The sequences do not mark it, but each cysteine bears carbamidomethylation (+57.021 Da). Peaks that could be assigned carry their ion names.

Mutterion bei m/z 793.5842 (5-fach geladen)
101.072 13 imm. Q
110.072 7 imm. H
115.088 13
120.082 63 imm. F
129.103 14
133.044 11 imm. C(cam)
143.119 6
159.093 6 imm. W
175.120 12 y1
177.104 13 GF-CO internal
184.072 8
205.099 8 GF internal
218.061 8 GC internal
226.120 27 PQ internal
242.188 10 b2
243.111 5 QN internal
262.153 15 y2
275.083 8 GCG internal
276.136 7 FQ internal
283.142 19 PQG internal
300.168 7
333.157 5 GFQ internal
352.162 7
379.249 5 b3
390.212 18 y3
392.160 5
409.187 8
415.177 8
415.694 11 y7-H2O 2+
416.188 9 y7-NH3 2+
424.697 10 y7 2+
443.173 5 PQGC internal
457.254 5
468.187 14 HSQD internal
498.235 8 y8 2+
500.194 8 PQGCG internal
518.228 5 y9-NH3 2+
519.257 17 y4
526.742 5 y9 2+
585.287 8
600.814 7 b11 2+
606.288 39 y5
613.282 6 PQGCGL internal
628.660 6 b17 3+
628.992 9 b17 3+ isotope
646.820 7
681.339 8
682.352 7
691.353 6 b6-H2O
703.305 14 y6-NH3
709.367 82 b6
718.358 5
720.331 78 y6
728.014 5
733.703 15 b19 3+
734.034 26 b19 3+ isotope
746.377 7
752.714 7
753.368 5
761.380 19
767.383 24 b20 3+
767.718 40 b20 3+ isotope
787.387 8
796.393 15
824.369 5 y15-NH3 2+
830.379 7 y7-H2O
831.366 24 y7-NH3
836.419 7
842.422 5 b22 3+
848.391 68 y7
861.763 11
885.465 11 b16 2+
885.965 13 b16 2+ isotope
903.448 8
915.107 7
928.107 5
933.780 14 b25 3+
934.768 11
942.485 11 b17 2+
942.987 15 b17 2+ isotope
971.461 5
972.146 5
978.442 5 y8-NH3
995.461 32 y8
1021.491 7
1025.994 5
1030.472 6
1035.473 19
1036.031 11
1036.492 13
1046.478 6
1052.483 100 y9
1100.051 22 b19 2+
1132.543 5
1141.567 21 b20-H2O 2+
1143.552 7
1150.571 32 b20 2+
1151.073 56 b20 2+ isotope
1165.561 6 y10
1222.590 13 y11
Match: LKHSQDPGTHVVSHFVNWETPQGCGLGFQNSEQSR
Estimated confidence: high, 98%
Elemental formula: C171H255N53O55S
Theoretical neutral mass: 3962.8507 Da
Error: +8.6 ppm
Source protein: Nucleolar protein 11 (NOL11, Q9H8H0)
Location: 345-379
Precursor neutral mass: 3962.885 Da
Residues whose order the peaks leave open: L1-K2, S4-D6, P7-V11, V12-V16, W18-E19, P21-Q22, G23-C24

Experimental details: The specimen is from Homo sapiens. Protease for the digest: trypsin. The peptide ions were fragmented by HCD.